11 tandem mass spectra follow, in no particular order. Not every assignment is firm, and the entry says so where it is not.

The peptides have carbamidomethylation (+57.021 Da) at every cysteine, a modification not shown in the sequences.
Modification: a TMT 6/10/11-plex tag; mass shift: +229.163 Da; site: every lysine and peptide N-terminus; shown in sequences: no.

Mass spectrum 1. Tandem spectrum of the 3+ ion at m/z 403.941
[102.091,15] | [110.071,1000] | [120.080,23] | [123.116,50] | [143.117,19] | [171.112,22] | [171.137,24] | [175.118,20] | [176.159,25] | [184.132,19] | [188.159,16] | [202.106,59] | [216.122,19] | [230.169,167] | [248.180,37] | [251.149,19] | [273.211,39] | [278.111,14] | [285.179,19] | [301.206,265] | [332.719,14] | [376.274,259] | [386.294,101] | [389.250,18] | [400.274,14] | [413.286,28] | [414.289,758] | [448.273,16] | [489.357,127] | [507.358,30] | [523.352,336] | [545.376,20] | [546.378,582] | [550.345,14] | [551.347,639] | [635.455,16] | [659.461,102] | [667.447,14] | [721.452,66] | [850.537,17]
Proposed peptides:
1. ALHLGLK, 0.95
Molecular formula: C51[13C]8H102N12[15N]2O12
Protein match: Sulfide:quinone oxidoreductase, mitochondrial (NEMVEDRAFT_v1g157740, A7REX4)
Position in protein: 436-442
Matched peaks:
mz,ion
110.071,imm H
414.289,b2
551.347,b3
546.378,y3
523.352,a3
301.206,b1
376.274,y1
230.169,cleaved tag
489.357,y2
659.461,y4
386.294,a2
721.452,b5
273.211,a1
171.112,int(LG)
143.117,int(LG-CO)
251.149,int(LH)
332.719,b4²⁺

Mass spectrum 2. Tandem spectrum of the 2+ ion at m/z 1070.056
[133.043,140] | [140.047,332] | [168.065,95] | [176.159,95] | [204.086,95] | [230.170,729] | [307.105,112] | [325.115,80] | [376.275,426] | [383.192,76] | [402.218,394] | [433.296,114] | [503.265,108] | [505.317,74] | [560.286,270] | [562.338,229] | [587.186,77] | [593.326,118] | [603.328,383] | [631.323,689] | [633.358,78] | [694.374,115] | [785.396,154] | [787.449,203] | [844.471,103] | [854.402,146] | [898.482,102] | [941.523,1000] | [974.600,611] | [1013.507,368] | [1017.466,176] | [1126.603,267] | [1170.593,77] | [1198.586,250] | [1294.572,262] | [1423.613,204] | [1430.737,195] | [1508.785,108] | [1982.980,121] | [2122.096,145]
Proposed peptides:
1. GDTGAPGIDGQPGPQGEK, 0.99
Molecular formula: C85[13C]8H149N23[15N]2O32
Protein match: Collagen-like protein (NEMVEDRAFT_v1g229259, A7S2M7)
Position in protein: 89-106
Matched peaks:
mz,ion
941.523,y7
230.170,cleaved tag
631.323,b5
376.275,y1
402.218,b2
603.328,a5
1013.507,b9
560.286,b4
1126.603,y9
1198.586,b11
562.338,y3
787.449,y5
785.396,b7
1508.785,y13
503.265,b3
844.471,y6
898.482,b8
1170.593,a11
383.192,int(PGID)
505.317,y2

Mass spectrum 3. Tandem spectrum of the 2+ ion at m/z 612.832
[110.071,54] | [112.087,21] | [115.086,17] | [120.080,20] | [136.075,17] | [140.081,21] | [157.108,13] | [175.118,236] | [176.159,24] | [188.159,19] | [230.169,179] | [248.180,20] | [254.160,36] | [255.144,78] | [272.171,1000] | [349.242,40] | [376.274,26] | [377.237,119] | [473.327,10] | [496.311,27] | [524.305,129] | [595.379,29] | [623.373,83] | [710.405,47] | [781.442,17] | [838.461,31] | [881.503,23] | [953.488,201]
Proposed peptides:
1. FFVSAGDPR, 0.99
Molecular formula: C54[13C]4H86N13[15N]O15
Protein match: Intraflagellar transport protein 172 homolog (NEMVEDRAFT_v1g169781, A7SES7)
Position in protein: 932-940
Matched peaks:
mz,ion
272.171,y2
175.118,y1
953.488,b7
230.169,cleaved tag
524.305,b2
377.237,b1
623.373,b3
255.144,y2-NH3
710.405,b4
349.242,a1
254.160,y2-H2O
838.461,b6
595.379,a3
496.311,a2
112.087,imm R-NH3
120.080,imm F
781.442,b5
157.108,y1-H2O

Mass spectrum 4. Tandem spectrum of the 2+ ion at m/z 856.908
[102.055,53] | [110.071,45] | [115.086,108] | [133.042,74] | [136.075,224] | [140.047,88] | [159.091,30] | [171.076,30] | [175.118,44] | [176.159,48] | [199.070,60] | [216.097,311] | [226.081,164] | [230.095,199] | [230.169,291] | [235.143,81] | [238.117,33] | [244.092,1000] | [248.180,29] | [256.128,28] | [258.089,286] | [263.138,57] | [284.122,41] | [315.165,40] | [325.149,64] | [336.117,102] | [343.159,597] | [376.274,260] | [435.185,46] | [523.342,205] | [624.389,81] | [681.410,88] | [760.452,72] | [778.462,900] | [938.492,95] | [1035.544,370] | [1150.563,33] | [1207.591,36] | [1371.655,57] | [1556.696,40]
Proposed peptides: unknown

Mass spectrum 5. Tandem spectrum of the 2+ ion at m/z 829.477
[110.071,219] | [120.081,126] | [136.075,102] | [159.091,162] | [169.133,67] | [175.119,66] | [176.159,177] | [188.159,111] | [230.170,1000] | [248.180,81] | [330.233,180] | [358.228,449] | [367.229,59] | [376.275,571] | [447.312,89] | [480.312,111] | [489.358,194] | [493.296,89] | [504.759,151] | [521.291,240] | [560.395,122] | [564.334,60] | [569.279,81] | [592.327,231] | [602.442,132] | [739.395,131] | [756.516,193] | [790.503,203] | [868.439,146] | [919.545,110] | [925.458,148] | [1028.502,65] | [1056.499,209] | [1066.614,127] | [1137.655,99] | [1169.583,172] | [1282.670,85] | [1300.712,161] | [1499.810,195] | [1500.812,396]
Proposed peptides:
1. QYAFEGMLLK, 0.99
Molecular formula: C72[13C]8H126N14[15N]2O19S
Matched peaks:
mz,ion
230.170,cleaved tag
376.275,y1
358.228,b1
521.291,b2
592.327,b3
1056.499,b7
790.503,y5
489.358,y2
330.233,a1
1169.583,b8
1300.712,y9
925.458,b6
868.439,b5
602.442,y3
739.395,b4
1066.614,y7
120.081,imm F
919.545,y6
136.075,imm Y
1137.655,y8
493.296,a2
1282.670,b9
1028.502,a7
564.334,a3

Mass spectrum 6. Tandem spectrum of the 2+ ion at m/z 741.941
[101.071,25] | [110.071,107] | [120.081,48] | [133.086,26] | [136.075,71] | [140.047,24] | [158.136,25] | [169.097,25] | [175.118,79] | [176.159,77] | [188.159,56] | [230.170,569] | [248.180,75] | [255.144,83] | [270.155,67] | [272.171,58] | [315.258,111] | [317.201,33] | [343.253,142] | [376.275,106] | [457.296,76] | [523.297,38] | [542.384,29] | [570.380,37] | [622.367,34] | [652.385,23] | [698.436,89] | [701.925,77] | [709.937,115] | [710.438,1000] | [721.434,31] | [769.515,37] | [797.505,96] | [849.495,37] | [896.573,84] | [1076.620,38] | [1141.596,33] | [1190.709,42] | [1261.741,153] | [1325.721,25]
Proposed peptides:
1. LNLQVVPAM[Oxidation]PR, 0.90
Molecular formula: C63[13C]4H116N17[15N]O17S
Protein match: TPPC8 first Ig-like domain-containing protein (NEMVEDRAFT_v1g90859, A7RRE9)
Position in protein: 910-920
Matched peaks:
mz,ion
230.170,cleaved tag
343.253,b1
709.937,precursor-CH4SO²⁺
315.258,a1
797.505,b5
698.436,b4
896.573,b6
255.144,y2-NH3
175.118,y1
457.296,b2
272.171,y2
1076.620,y10-CH4SO
523.297,y5-CH4SO
769.515,a5
849.495,y8-CH4SO
570.380,b3
622.367,y6-CH4SO
721.434,y7-CH4SO
542.384,a3
101.071,imm Q

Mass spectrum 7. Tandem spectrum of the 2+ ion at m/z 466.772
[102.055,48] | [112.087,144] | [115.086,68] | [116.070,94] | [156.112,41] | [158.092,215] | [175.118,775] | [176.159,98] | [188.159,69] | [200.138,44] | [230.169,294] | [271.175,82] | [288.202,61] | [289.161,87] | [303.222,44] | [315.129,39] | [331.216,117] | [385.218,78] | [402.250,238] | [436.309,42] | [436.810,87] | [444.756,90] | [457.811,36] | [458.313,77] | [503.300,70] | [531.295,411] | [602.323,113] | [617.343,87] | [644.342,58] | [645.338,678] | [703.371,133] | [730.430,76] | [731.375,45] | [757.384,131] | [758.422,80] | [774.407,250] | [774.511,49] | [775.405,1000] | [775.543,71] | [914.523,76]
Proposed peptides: no reliable match

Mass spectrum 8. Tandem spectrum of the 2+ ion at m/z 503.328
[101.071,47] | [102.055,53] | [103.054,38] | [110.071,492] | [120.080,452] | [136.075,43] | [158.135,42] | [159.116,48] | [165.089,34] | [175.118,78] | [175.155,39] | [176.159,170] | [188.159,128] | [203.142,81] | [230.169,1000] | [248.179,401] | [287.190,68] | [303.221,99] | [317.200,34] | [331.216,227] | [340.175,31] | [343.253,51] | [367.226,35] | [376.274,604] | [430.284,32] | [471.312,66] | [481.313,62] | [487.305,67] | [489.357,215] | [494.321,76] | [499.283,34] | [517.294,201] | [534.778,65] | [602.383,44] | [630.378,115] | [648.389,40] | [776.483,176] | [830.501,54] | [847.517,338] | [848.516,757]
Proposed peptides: no reliable match

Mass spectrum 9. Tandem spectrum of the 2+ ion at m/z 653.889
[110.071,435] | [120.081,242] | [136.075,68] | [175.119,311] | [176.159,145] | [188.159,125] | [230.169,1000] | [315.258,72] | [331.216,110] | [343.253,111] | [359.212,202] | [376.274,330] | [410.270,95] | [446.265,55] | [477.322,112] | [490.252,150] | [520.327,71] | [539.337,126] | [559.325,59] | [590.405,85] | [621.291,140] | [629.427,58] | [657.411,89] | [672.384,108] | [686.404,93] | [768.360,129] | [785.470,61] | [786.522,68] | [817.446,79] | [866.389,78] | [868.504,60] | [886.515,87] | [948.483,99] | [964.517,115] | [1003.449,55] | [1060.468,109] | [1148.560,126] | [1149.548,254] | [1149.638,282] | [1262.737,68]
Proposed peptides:
1. LTNNLTFVR, 0.85
Molecular formula: C56[13C]4H100N15[15N]O16
Matched peaks:
mz,ion
230.169,cleaved tag
175.119,y1
120.081,imm F
964.517,y8
343.253,b1
672.384,b4
886.515,b6
315.258,a1
785.470,b5
868.504,b6-H2O

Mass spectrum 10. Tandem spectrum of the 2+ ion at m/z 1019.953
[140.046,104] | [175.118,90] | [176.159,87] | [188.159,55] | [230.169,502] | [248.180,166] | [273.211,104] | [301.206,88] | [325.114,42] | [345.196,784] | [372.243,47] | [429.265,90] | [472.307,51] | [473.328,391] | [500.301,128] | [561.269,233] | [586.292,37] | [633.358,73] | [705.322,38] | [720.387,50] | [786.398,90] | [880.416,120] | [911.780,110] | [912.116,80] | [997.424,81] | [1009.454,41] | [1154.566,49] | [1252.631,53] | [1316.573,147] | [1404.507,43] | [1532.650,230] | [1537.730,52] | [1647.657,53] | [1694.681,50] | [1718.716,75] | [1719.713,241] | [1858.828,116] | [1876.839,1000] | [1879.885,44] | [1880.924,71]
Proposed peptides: no confident match

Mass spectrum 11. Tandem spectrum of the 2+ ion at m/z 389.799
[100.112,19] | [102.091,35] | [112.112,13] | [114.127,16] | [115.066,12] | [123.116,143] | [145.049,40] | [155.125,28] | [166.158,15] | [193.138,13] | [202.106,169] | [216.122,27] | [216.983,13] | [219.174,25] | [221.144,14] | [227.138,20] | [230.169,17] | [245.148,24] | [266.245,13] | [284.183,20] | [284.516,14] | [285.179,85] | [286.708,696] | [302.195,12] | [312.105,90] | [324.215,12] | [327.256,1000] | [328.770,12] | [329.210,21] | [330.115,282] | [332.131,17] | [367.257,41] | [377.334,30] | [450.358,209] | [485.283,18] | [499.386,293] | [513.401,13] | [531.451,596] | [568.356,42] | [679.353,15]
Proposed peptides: no peptide assigned

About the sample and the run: This sample is of Nematostella vectensis origin. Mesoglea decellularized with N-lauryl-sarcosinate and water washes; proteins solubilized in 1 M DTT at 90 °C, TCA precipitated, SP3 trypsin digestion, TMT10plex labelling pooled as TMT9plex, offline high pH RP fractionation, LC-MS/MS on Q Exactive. The digestion used trypsin. Measured on Q Exactive.